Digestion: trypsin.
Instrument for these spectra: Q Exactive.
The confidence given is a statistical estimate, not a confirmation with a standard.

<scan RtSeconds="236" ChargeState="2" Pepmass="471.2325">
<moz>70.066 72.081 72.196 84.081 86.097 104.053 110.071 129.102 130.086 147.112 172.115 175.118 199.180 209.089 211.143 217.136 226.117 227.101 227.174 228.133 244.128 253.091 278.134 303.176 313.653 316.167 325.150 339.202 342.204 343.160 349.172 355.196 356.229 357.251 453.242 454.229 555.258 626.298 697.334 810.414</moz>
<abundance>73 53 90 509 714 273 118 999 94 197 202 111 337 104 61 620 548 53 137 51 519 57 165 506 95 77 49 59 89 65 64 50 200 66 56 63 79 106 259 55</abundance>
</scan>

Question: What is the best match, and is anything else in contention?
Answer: MLAAHDQR [0.99]

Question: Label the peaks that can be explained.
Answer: 86.10 [imm L/I], 217.14 [a2+], 303.18 [y2+], 104.05 [imm M], 697.33 [y6+], 278.13 [y4++], 110.07 [imm H], 175.12 [y1+], 626.30 [y5+], 313.65 [y5++], 555.26 [y4+], 316.17 [b3+], 349.17 [y6++], 253.09 [internal HD], 810.41 [y7+]

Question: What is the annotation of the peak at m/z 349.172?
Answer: Peak at m/z 349.172, assigned y6++: the last 6 residues (AAHDQR), charge 2+.

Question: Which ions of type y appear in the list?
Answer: y1, y2, y4, y5, y6 and y7.

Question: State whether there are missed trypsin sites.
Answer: Missed cleavages: none.